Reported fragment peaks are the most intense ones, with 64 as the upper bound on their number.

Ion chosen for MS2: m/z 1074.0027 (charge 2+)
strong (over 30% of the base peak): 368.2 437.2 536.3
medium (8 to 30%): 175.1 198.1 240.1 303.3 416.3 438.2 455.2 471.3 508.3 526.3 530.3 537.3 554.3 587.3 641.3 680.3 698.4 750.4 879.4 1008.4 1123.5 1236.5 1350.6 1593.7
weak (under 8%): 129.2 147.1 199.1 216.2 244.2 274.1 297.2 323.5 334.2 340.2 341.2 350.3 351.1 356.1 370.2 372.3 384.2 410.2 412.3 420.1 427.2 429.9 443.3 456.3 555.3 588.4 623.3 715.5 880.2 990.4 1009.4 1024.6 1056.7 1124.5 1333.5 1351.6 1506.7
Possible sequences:
#1 (-17.03)-QQQSVSGVNLDEEYGNLQR [99%]
Share of listed intensity explained: 78%
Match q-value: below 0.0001
Residues the ladder does not order: Q1-Q2
Marked peaks: b4-H2O = 437.2, b3 = 368.2, b5-H2O = 536.3, y5 = 587.3, b4 = 455.2, b2 = 240.1, y6 = 750.4, y9 = 1123.5, b5 = 554.3, y8 = 1008.4, y1 = 175.1, y11 = 1350.6, y7 = 879.4, y2 = 303.3, y3 = 416.3, b6 = 641.3, b7-H2O = 680.3, y10 = 1236.5, y4 = 530.3, y14 = 1593.7, b7 = 698.4, a5 = 526.3, a4 = 427.2, y5 13C = 588.4, y13 = 1506.7, b10 = 1024.6, b6-H2O = 623.3, y8-H2O = 990.4, y9 13C = 1124.5, y11-NH3 = 1333.5, b5 13C = 555.3, y7 13C = 880.2, b3-NH3 = 351.1, y11 13C = 1351.6, b4 13C = 456.3, a3 = 340.2, y8 13C = 1009.4, b3-H2O = 350.3

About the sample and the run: Organism: Salmonella phage SPN3US. The sample: material: cells; medium: M9CA medium with glucose. Digested with trypsin. Tandem mass spectra were obtained on Orbitrap Fusion Lumos. Expect fragment mass errors of up to 0.5 m/z.